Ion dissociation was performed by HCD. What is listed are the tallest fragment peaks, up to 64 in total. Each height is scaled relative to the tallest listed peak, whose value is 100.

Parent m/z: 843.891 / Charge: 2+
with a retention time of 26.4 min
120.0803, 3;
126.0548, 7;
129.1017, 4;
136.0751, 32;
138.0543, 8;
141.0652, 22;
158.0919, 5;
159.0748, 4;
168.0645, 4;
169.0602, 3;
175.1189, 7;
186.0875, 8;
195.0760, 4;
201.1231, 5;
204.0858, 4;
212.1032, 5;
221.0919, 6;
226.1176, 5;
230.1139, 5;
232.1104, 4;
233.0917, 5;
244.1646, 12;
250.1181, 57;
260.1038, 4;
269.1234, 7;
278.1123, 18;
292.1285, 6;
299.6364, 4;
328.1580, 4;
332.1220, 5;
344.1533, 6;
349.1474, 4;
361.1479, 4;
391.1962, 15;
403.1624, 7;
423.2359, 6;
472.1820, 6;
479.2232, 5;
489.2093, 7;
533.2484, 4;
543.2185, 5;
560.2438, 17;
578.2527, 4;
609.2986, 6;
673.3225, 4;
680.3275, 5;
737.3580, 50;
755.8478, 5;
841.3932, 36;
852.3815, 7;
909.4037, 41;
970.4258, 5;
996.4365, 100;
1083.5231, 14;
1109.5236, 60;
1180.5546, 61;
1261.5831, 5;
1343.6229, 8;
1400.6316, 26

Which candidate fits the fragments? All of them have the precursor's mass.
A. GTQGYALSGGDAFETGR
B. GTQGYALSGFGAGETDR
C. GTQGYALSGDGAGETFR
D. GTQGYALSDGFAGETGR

GTQGYALSGDGAGETFR, option C. b and y ions matched in the spectrum: 13 for A, 12 for B, 15 for C and 11 for D.

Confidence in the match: 0.99
Fragment assignments: 120.0803 immonium F, 136.0751 immonium Y, 141.0652 b2-H2O+, 158.0919 y1-NH3+, 159.0748 b2+, 175.1189 y1+, 186.0875 internal QG, 201.1231 internal LS, 212.1032 internal TQ-H2O, 221.0919 internal GY, 230.1139 internal TQ, 269.1234 b3-H2O+, 292.1285 internal GYA, 344.1533 b4+, 349.1474 internal QGY, 423.2359 y3+, 489.2093 b5-H2O+, 560.2438 b6-H2O+, 578.2527 b6+, 609.2986 y5+, 673.3225 b7-H2O+, 680.3275 y6+, 737.3580 y7+, 755.8478 y15-H2O++, 852.3815 y8+, 909.4037 y9+, 996.4365 y10+, 1109.5236 y11+, 1180.5546 y12+, 1343.6229 y13+, 1400.6316 y14+